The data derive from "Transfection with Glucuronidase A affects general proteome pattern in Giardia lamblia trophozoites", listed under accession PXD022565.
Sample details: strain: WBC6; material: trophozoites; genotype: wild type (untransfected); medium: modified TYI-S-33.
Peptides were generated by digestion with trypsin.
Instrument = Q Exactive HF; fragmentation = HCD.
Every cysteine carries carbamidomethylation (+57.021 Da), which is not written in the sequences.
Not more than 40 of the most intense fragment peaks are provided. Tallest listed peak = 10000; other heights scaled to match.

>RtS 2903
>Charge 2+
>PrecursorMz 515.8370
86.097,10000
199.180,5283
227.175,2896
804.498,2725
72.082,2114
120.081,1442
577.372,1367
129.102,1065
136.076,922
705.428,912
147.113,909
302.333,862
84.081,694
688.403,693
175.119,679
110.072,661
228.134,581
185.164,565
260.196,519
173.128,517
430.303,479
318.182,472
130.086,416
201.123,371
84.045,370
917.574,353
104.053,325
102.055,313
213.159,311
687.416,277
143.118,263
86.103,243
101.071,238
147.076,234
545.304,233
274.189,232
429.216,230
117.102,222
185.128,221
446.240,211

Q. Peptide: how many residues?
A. It contains 9 residues.

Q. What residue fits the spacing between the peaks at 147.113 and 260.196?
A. For a gap of 113.083, the match is leucine or isoleucine (L/I), with residue mass 113.084.

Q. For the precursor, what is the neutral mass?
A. Result 1029.659 Da; calc: (m/z − 1.00728) × 2.

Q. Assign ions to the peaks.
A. y1 = 147.113, y2 = 260.196, y4 = 430.303, y5 = 577.372, y6 = 705.428, y7 = 804.498, y8 = 917.574, b2 = 227.175, y1-H2O = 129.102, y1-NH3 = 130.086, y6-NH3 = 688.403, a2 = 199.180, internal LV-CO = 185.164, internal LV = 213.159, internal VQ = 228.134, internal FGL = 318.182, internal QFGL = 446.240, immonium V = 72.082, immonium Q-NH3 = 84.045, immonium K-NH3 = 84.081, immonium L/I = 86.097, immonium Q = 101.071, immonium F = 120.081

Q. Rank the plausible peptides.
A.
- LLVQFGLLK (very strong, 99%)